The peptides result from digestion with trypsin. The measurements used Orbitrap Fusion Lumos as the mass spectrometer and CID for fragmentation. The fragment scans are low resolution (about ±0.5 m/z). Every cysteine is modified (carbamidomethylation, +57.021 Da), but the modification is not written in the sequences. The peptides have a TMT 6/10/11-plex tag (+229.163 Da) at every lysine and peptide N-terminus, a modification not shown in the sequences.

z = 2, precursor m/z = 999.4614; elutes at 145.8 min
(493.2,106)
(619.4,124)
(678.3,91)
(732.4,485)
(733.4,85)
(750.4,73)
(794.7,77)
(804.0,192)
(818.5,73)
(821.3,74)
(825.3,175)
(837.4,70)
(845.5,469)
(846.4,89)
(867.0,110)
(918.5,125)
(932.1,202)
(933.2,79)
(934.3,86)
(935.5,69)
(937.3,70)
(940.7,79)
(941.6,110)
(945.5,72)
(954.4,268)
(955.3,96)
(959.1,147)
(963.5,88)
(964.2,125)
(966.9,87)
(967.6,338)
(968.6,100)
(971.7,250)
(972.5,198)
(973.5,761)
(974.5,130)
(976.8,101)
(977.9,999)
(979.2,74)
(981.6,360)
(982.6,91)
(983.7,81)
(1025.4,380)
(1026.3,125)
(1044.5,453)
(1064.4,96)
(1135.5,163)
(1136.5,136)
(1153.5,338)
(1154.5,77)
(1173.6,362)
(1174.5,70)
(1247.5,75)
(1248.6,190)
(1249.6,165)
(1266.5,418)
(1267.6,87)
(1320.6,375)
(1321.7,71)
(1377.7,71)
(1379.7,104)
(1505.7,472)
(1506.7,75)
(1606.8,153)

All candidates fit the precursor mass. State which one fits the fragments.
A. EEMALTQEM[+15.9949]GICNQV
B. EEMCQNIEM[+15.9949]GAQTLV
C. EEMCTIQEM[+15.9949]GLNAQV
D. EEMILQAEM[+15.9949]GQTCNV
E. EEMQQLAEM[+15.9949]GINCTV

The answer is D, EEMILQAEM[+15.9949]GQTCNV. b and y ions matched: 4 for A, 3 for B, 2 for C, 18 for D and 4 for E.

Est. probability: 99%
Fragment ions:
y4 493.2
b3 619.4
y6 678.3
b4 732.4
b4 isotope 733.4
y7 825.3
b5 845.5
b5 isotope 846.4
y8-NH3 937.3
a6 945.5
y8 954.4
y8 isotope 955.3
b6 973.5
b6 isotope 974.5
y9 1025.4
y9 isotope 1026.3
b7 1044.5
y10-H2O 1135.5
y10-H2O isotope 1136.5
y10 1153.5
y10 isotope 1154.5
b8 1173.6
b8 isotope 1174.5
y11-H2O 1248.6
y11-H2O isotope 1249.6
y11 1266.5
y11 isotope 1267.6
b9 1320.6
b9 isotope 1321.7
b10 1377.7
y12 1379.7
b11 1505.7
b11 isotope 1506.7
b12 1606.8